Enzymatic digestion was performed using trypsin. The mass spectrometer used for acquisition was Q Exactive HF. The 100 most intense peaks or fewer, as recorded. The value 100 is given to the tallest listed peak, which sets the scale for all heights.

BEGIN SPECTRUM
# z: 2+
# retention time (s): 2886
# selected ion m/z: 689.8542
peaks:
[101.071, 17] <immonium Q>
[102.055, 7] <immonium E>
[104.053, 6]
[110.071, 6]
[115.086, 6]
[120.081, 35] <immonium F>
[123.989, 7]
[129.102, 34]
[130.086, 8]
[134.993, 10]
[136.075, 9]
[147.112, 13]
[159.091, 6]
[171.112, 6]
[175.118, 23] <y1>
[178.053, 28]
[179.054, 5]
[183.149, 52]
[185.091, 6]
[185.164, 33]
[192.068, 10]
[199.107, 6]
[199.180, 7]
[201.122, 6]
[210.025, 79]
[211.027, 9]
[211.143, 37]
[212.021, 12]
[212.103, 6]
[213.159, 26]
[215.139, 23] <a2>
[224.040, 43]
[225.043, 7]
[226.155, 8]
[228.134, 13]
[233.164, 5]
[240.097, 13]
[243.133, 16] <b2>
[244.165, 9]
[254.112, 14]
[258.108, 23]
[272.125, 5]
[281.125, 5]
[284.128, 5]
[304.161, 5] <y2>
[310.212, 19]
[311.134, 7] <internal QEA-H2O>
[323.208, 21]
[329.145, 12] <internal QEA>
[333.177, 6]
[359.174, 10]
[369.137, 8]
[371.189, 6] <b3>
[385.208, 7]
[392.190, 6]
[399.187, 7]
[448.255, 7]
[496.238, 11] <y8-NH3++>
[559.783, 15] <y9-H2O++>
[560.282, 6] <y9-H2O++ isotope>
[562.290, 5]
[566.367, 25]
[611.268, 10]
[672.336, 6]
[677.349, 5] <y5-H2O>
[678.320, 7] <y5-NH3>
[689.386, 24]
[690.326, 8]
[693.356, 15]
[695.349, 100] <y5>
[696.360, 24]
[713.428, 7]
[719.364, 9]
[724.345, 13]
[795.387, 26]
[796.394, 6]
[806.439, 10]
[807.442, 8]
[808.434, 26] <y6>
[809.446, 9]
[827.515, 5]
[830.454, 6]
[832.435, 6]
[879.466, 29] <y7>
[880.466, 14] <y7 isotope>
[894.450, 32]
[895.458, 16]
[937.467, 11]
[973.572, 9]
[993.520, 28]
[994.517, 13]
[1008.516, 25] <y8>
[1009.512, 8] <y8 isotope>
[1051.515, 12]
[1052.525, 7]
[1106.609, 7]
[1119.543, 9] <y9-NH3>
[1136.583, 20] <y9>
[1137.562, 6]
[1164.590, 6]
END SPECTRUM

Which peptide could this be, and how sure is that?
IEQEALPFFER
Assignment confidence: almost certain

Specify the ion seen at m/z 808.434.
The ion y6 gives the peak at m/z 808.434; it corresponds to the last 6 residues (LPFFER), charge 1+.